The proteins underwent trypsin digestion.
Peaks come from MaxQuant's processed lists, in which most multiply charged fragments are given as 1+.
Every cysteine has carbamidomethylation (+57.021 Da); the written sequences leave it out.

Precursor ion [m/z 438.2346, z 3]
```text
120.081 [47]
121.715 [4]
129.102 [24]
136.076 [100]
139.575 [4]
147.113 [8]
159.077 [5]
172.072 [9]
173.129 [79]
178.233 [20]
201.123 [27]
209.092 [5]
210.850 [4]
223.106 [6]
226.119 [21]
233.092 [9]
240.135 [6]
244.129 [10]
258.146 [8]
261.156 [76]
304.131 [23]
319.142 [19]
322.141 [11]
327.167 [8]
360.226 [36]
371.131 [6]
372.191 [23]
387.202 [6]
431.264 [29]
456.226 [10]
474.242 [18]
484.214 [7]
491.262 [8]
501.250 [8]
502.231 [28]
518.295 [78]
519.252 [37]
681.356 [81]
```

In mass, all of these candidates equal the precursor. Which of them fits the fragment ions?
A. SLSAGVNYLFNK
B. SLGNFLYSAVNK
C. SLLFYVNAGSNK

B
How many b and y ions match? 3 for A, 10 for B and 3 for C.

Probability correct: 0.99
Fragment assignments: 136.076 (Imm-Y), 681.356 (y6), 173.129 (a2), 518.295 (y5), 261.156 (y2), 120.081 (Imm-F), 519.252 (b5), 360.226 (y3), 431.264 (y4), 502.231 (b5-NH3), 201.123 (b2), 129.102 (y1-H2O), 372.191 (b4), 304.131 (internal-YSA-H2O), 319.142 (internal-GNF), 322.141 (internal-YSA), 244.129 (y2-NH3), 172.072 (internal-GN), 147.113 (y1), 491.262 (a5), 501.250 (b5-H2O), 258.146 (b3), 240.135 (b3-H2O), 159.077 (internal-SA)